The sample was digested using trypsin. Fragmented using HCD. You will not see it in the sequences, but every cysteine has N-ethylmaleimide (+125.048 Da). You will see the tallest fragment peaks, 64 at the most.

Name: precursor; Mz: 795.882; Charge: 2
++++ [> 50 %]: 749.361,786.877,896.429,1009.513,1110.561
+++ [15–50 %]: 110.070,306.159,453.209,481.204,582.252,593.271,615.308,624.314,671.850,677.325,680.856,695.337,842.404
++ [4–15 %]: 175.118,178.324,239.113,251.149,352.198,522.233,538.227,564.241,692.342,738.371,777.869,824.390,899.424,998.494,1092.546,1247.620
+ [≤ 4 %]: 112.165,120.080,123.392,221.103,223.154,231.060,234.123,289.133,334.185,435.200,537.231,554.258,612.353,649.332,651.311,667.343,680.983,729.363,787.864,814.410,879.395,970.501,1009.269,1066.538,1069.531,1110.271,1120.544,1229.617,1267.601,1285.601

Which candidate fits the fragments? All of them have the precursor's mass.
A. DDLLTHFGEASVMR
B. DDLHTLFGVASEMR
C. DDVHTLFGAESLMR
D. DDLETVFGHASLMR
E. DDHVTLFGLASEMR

B

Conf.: confident
Assigned peaks:
110.07: imm(H)
120.08: imm(F)
175.12: y1
221.10: HT-H2O internal
223.15: LH-CO internal
231.06: b2
239.11: HT internal
251.15: LH internal
289.13: y2-NH3
306.16: y2
334.19: LHT-H2O internal
352.20: LHT internal
435.20: y3
453.21: a4
481.20: b4
522.23: y4
554.26: a5
564.24: b5-H2O
582.25: b5
593.27: y5
615.31: y11-H2O++
624.31: y11++
667.34: a6
671.85: y12-H2O++
677.33: b6-H2O
680.86: y12++
692.34: y6
695.34: b6
729.36: y13-H2O++
738.37: y13++
749.36: y7
786.88: p-H2O++
814.41: a7
824.39: b7-H2O
842.40: b7
879.40: y8-NH3
896.43: y8
899.42: b8
970.50: a9
998.49: b9
1009.51: y9
1069.53: b10
1092.55: y10-H2O
1110.56: y10
1229.62: y11-H2O
1247.62: y11
1267.60: b12-H2O
1285.60: b12